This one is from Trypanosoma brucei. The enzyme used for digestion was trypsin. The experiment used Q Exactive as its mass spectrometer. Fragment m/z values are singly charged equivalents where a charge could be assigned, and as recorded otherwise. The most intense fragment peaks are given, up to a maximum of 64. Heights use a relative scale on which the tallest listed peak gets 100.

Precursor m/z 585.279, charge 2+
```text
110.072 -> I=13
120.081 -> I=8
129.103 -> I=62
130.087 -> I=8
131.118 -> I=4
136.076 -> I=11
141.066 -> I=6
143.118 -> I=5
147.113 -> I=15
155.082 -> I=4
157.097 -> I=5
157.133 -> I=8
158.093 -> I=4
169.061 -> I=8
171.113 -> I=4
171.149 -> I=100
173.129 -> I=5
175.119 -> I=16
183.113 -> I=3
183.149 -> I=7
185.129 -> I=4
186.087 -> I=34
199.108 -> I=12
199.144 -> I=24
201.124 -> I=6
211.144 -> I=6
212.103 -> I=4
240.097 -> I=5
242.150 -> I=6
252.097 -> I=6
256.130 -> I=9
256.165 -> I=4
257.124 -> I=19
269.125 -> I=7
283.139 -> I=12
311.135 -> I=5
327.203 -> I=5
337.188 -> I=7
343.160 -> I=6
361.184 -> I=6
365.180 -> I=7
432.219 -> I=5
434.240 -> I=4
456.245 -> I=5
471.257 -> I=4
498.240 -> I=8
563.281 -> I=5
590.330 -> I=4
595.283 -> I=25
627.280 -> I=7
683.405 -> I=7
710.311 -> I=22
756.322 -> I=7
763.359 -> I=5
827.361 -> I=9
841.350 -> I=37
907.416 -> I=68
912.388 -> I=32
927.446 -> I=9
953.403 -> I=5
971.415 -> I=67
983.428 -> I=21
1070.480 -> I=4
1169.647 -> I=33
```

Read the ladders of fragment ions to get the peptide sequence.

The precursor appears at m/z 585.279 with charge 2+; its neutral mass is 1168.543 Da.

y series, read from the C-terminus, beginning at water plus a proton (19.018):
y1 147.113: +128.095 = K
y(n) 498.240: +351.127 = a gap that this step does not resolve
y(n) 627.280: +129.040 = E
y(n) 756.322: +129.042 = E
y(n) 827.361: +71.039 = A
y(n) 971.415: +144.054 = a gap, perhaps G + S
y(n) 1070.480: +99.065 = V
From: last y ion; to: whole peptide (MH+); difference: 99.07 = V

Here is the b series, read from the N-terminus and starting from a proton (1.007):
b2 199.144: +198.137 = perhaps V + V
b3 256.165: +57.021 = G

The complement of y 827.361 lies 87.03 from b 256.165: S

What the steps support is VVGSAEE[351.127]K; they leave the rest open.

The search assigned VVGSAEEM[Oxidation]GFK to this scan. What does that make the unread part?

M[Oxidation]GF weighs 351.125, for the gap of 351.127.
Calculated mass 1168.543 Da; observed 1168.543 Da.

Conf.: very high, 99%
Fragment ions: 171.15: a2 | 907.42: y9-CH4SO | 971.42: y9 | 129.10: y1-H2O | 199.14: b2 | 147.11: y1 | 827.36: y7 | 130.09: y1-NH3 | 120.08: Imm-F | 498.24: y4 | 627.28: y5 | 756.32: y6 | 763.36: y7-CH4SO | 953.40: y9-H2O | 563.28: y5-CH4SO | 1070.48: y10 | 256.17: b3 | 434.24: y4-CH4SO